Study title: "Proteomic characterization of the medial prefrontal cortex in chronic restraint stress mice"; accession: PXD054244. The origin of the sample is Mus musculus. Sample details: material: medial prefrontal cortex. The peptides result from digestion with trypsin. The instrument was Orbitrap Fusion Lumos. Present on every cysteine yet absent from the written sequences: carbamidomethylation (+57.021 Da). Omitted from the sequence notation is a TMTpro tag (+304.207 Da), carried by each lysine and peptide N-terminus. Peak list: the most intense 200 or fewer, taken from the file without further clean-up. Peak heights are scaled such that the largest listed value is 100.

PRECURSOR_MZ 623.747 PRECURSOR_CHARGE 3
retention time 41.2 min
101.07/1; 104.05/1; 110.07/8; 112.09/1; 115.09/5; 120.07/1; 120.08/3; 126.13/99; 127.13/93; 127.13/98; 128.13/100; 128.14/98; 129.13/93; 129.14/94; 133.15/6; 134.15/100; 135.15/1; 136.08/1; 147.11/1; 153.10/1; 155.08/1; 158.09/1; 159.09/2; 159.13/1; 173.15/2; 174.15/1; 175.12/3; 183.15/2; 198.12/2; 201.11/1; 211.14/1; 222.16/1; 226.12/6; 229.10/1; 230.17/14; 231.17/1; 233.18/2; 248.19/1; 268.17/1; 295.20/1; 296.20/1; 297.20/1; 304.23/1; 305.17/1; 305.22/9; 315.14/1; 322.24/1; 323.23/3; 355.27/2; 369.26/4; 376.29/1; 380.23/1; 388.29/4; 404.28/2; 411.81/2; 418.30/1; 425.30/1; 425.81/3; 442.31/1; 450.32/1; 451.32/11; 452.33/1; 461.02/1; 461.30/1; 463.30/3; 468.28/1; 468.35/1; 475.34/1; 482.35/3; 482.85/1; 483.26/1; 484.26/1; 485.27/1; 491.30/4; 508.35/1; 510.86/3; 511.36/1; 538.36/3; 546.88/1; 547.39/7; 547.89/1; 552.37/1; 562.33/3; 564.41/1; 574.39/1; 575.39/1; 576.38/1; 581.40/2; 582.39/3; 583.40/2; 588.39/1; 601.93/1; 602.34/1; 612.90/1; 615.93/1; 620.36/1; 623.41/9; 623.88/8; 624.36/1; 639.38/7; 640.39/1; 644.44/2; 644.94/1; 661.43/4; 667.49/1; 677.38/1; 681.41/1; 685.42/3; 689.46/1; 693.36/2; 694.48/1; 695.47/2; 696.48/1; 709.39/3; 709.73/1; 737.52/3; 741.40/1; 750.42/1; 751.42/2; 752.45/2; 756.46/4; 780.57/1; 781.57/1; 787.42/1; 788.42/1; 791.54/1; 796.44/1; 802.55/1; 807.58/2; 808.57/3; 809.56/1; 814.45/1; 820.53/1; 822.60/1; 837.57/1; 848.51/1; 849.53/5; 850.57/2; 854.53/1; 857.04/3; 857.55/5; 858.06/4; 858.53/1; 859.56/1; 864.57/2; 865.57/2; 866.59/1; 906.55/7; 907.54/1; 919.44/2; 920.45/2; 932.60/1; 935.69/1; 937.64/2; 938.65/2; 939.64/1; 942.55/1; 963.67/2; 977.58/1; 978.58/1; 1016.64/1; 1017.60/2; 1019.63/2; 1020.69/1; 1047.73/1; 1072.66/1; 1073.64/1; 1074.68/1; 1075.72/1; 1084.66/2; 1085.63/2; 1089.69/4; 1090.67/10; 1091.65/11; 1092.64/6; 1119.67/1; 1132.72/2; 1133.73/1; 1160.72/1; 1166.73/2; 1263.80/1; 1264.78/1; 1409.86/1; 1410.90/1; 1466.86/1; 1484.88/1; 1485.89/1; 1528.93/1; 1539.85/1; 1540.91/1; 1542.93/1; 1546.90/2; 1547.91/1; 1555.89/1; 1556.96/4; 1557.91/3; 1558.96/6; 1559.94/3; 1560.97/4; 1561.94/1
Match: KLLGPLGMK (very high)
Molecular formula: C68[13C]21H156N14[15N]6O19S
Bond coverage: 7 of 8
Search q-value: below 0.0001
Protein's organism: Mus musculus
Precursor neutral mass: 1868.219 Da
Fragment ions: 104.05 imm(M); 126.13 reporter ion; 127.13 reporter ion; 127.13 reporter ion; 128.13 reporter ion; 128.14 reporter ion; 129.13 reporter ion; 129.14 reporter ion; 133.15 reporter ion; 134.15 reporter ion; 135.15 reporter ion; 305.22 cleaved tag; 369.26 b1^2+; 425.81 b2^2+; 451.32 y1; 452.33 y1 13C; 482.35 b3^2+; 482.85 b3^2+ 13C; 510.86 b4^2+; 511.36 b4^2+ 13C; 615.93 b6^2+; 639.38 y3; 640.39 y3 13C; 644.44 b7^2+; 644.94 b7^2+ 13C; 737.52 b1; 822.60 a2; 849.53 y5; 906.55 y6; 935.69 a3; 963.67 b3; 1019.63 y7; 1132.72 y8; 1133.73 y8 13C